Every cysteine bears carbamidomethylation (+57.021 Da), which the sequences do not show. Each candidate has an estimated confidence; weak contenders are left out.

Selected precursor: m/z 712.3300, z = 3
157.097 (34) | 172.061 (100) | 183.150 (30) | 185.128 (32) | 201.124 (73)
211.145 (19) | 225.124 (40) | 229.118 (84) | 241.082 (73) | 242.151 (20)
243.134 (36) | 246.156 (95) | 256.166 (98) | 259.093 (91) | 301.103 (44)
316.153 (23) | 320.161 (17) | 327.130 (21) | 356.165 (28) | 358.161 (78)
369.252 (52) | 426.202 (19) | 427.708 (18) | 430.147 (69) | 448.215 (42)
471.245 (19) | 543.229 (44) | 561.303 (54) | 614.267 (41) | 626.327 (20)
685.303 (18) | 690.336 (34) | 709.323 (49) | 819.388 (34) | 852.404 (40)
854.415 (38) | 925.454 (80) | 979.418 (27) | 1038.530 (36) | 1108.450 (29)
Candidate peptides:
1) [Carbamyl]-SLDIQSLDIQCEELSDAR	0.90
Mods: carbamylation on the N-terminus | Formula: C86H143N25O36S | Mass error: -7.8 ppm | Explained intensity: 16% | Backbone bonds with an ion: 6 of 17 | Protein match: Ribonuclease inhibitor (RNH1, P13489) | Protein's organism: Homo sapiens | Precursor neutral mass: 2133.968 Da
Fragment annotation:
ion	m/z
y_2	246.156
y_5	561.303
y_4	448.215
y_6	690.336
y_7	819.388
y_8	979.418

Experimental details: Source species: Homo sapiens. Digestion: trypsin. Fragmentation | HCD.